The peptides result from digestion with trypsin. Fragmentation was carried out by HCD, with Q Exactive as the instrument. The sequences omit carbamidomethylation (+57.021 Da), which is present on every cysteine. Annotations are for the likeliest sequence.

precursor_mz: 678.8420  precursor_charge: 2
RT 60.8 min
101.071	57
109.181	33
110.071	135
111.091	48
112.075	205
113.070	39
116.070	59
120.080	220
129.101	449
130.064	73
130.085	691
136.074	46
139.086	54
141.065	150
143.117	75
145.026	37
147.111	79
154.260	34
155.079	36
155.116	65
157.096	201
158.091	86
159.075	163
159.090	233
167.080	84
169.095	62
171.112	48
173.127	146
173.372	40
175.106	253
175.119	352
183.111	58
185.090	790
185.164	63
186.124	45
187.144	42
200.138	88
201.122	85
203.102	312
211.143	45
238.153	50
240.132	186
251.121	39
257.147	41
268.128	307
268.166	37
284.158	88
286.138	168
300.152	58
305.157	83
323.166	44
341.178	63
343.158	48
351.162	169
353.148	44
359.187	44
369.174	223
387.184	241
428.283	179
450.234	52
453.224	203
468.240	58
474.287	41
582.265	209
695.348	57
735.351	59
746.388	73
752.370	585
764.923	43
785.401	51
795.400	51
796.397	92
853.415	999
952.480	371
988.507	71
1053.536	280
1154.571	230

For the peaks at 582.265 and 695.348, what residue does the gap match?
The interval measures 113.083 and matches leucine or isoleucine (L/I), residue mass 113.084.

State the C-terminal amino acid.
R (arginine).

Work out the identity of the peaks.
ion	m/z
y1	175.12
y3	453.22
y4	582.27
y5	695.35
y6	752.37
y7	853.42
y8	952.48
y9	1053.54
y10	1154.57
b2	203.10
y1-NH3	158.09
y2-NH3	305.16
y6-NH3	735.35
y8-NH3^2+	468.24
b2-H2O	185.09
b3-H2O	286.14
b4-H2O	387.18
a2	175.11
TG-H2O internal	141.07
GI-CO internal	143.12
TG internal	159.08
GI internal	171.11
TV-CO internal	173.13
TV-H2O internal	183.11
TV internal	201.12
GIE internal	300.15
TVTG internal	359.19
F immonium	120.08

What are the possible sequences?
1. TTTTVTGIEMFR | 0.99